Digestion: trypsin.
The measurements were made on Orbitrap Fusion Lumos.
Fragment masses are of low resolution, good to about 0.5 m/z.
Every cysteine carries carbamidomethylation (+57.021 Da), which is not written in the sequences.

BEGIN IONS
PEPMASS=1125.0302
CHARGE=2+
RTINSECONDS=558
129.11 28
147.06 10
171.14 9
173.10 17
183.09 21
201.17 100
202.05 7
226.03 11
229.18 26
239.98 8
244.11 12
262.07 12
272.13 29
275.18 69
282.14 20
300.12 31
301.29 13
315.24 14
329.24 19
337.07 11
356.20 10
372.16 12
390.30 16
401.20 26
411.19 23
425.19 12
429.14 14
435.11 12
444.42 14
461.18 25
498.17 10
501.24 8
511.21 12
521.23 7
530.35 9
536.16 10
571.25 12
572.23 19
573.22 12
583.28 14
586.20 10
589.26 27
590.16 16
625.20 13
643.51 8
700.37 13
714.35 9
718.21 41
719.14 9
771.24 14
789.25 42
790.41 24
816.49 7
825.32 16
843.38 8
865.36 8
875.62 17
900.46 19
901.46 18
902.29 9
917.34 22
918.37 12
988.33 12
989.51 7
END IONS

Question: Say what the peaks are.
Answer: 147.06 y1 +K | 275.18 y2 +K | 390.30 y3 +D | 461.18 y4 +A | 589.26 y5 +Q | 718.21 y6 +E | 789.25 y7 +A | 917.34 y8 +Q | 988.33 y9 +A | 229.18 b2 +EV | 300.12 b3 +A | 429.14 b4 +E | 129.11 y1-H2O | 372.16 y3-H2O | 571.25 y5-H2O | 572.23 y5-NH3 | 700.37 y6-H2O | 900.46 y8-NH3 | 282.14 b3-H2O | 411.19 b4-H2O | 583.28 b6-H2O | 201.17 a2 | 272.13 a3 | 401.20 a4 | 719.14 y6+i | 790.41 y7+i | 918.37 y8+i | 989.51 y9+i

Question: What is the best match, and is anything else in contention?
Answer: EVAEATCNCLLAQAEQADKK, probability 99%

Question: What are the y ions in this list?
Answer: y1, y2, y3, y4, y5, y6, y7, y8 and y9.

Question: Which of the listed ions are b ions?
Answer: b2, b3 and b4.

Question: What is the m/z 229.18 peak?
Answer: m/z: 229.18 | Ion: b2 | Description: the first 2 residues (EV), charge 1+